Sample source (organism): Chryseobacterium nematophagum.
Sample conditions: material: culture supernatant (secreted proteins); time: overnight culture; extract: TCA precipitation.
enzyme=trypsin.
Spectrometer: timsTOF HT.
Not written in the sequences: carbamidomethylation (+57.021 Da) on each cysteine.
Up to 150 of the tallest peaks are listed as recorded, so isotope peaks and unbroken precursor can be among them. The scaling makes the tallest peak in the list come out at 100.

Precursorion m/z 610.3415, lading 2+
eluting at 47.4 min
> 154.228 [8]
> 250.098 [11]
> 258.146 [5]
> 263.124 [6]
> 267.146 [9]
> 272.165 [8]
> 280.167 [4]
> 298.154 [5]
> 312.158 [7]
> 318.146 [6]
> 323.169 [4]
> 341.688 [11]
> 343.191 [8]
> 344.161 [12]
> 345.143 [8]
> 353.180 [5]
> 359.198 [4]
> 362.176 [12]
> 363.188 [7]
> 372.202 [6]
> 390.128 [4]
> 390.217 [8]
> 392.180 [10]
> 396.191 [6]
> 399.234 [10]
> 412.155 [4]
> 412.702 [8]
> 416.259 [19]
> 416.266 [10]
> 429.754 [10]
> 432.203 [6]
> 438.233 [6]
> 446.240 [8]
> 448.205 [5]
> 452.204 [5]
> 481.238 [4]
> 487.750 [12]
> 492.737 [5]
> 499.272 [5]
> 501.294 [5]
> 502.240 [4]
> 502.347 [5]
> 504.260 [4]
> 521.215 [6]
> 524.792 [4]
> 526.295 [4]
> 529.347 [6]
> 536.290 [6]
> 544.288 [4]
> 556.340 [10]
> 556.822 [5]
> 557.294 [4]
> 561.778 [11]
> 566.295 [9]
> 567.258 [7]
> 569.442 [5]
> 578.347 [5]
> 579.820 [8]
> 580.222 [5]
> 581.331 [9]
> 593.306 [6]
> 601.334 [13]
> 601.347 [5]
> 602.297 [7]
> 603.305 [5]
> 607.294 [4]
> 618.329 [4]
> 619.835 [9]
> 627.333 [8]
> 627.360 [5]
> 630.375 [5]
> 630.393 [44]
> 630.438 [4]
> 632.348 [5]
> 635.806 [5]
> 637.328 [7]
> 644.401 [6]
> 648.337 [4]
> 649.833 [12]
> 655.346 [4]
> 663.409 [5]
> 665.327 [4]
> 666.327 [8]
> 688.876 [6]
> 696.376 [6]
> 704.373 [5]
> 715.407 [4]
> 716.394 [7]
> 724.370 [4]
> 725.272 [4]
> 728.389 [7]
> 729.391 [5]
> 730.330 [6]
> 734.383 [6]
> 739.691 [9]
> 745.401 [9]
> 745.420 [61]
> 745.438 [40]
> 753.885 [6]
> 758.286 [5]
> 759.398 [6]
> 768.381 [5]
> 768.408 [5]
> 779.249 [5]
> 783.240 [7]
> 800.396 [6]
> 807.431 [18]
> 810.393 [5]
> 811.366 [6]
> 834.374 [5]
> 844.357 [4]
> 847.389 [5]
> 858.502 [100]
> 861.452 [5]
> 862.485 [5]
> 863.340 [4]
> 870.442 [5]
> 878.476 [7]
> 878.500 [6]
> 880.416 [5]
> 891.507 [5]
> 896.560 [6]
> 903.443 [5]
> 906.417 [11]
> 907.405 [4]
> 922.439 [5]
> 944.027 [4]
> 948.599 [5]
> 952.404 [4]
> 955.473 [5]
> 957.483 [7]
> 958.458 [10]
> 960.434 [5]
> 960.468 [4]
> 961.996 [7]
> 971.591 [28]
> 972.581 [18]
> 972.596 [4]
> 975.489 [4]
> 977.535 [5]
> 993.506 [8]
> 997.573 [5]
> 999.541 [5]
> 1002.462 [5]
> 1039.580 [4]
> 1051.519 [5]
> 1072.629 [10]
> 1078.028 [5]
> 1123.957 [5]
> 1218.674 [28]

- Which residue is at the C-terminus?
  Arginine [R].

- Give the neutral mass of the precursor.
  Neutral mass = 2 × (m/z − 1.00728) = 1218.668 Da.

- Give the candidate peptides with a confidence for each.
  M[+15.9949]TILDTIIQR (high, 99%)

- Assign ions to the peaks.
  b3-H2O	344.16
b3	362.18
y3-NH3	399.23
y3	416.26
y7(2+)	429.75
y4	529.35
parent-H2O(2+)	601.33
b6-CH4SO	627.33
y5	630.39
y6-NH3	728.39
y6-NH3 isotope	729.39
y6	745.42
y7	858.50
y8	971.59
y8 isotope	972.60
y9	1072.63